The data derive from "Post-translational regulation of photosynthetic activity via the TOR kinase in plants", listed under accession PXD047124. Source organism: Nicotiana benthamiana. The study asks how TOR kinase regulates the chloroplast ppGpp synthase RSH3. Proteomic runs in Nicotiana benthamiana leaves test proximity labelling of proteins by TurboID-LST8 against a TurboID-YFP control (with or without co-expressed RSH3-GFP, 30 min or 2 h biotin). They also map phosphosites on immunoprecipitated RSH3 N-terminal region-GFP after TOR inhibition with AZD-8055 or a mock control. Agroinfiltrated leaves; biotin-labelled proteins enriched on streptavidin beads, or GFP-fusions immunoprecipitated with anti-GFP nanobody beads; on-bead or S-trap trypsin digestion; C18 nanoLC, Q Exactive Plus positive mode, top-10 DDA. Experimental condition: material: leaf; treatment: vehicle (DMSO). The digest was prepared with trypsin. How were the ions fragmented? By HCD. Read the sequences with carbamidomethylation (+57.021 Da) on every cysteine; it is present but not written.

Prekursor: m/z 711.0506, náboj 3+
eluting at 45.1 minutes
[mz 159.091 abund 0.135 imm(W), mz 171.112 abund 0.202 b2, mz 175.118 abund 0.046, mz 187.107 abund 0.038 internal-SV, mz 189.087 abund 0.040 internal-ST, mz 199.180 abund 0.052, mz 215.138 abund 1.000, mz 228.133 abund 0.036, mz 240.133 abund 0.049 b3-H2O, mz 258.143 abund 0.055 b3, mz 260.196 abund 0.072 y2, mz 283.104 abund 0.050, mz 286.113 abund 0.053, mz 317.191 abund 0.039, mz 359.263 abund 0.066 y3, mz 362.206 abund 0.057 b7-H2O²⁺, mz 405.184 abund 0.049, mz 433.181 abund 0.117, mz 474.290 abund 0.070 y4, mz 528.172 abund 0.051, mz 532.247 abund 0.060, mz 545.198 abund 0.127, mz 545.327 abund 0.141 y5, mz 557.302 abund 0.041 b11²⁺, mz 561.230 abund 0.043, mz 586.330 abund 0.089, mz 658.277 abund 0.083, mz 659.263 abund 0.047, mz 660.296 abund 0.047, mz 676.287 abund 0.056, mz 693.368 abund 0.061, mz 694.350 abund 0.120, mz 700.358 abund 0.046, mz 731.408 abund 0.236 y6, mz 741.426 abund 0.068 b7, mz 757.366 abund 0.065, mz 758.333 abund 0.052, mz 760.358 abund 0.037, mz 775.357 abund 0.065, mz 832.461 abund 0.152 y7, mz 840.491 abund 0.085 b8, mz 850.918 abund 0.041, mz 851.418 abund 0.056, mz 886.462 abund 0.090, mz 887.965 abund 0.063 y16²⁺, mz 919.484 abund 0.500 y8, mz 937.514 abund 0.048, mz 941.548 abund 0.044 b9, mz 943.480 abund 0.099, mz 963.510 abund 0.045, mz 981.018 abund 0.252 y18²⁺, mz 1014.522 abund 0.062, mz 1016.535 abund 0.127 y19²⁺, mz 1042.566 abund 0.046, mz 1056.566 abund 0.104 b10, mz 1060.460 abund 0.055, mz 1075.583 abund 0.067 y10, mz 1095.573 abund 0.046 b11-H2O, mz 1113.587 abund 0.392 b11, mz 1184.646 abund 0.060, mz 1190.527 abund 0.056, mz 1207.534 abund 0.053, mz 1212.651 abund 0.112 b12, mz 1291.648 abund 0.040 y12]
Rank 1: VASVVREVTDGVSTWADVLK 99%
Modifications: none | Elemental formula: C94H155N25O31 | Mass error: -1.0 ppm | Explained intensity: 50% | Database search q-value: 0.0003 | Order not fixed by the main ion series: V5-E7, L19-K20